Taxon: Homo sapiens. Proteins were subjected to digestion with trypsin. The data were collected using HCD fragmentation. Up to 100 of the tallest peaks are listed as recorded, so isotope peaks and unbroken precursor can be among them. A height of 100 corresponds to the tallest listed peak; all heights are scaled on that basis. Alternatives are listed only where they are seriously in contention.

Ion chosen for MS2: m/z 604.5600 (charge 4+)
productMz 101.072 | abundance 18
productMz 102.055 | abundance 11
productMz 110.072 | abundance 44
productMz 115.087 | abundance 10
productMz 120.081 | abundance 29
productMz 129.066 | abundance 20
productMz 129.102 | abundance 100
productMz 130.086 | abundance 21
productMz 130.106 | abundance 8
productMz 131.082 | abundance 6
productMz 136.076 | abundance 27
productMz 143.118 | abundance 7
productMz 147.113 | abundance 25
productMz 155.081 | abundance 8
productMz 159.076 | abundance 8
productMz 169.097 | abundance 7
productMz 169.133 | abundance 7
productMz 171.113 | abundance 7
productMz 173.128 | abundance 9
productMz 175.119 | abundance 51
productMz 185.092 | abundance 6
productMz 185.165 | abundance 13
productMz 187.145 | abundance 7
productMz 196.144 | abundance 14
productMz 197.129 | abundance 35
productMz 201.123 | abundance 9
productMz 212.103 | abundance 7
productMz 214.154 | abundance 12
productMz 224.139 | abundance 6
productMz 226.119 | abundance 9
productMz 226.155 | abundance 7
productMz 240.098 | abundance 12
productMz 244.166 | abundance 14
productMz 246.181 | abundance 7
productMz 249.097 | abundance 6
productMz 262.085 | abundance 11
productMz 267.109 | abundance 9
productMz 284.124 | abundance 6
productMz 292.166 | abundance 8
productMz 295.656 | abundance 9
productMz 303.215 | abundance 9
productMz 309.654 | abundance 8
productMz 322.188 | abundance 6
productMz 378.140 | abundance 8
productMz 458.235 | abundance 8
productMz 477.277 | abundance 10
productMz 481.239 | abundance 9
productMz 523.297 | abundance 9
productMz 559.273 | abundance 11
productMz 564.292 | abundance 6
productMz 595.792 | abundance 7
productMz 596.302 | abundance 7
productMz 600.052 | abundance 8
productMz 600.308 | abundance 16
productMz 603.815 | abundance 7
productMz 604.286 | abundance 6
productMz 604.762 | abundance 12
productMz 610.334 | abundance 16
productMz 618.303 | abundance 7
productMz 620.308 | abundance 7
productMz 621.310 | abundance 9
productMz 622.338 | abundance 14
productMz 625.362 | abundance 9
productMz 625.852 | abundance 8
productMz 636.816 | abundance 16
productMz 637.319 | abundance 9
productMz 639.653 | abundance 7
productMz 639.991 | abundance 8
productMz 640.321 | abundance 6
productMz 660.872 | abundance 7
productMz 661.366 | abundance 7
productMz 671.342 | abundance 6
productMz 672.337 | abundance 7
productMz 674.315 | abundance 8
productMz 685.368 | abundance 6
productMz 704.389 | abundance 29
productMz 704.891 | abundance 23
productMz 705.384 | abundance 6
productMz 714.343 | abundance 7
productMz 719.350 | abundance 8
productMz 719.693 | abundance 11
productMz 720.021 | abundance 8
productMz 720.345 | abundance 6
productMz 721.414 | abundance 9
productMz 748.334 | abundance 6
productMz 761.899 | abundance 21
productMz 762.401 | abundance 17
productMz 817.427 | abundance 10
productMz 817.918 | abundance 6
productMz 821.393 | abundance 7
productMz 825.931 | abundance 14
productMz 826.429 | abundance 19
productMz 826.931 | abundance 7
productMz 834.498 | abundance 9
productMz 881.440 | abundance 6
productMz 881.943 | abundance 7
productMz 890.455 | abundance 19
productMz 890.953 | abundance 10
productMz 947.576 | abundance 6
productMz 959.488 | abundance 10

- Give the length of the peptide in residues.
  Its length is 20 residues.

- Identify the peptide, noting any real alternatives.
  QIQEHEQDSALREQLSGYKR
Certainty: 90%

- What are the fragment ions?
  - y1, 175.119
- H immonium, 110.072
- y12^2+, 704.389
- Y immonium, 136.076
- y12^2+ M+1, 704.891
- y13^2+, 761.899
- y15^2+, 890.455
- y14^2+ M+1, 826.429
- a1, 101.072
- y13^2+ M+1, 762.401
- precursor-NH3^4+, 600.308
- y5, 610.334
- y14^2+, 825.931
- a2, 214.154
- E immonium, 102.055
- y15^2+ M+1, 890.953
- y14-NH3^2+, 817.427
- y2, 303.215
- y10^2+, 625.362
- b4-H2O, 481.239
- y4, 523.297
- precursor-H2O^4+, 600.052
- b5-H2O^2+, 309.654
- y16^3+ M+1, 639.991
- y16^3+, 639.653
- y15-H2O^2+ M+1, 881.943
- b5-H2O, 618.303
- y14^2+ M+2, 826.931
- y11^2+, 660.872
- b6-NH3, 748.334
- y16^3+ M+2, 640.321
- y15-H2O^2+, 881.440
- b2-H2O, 224.139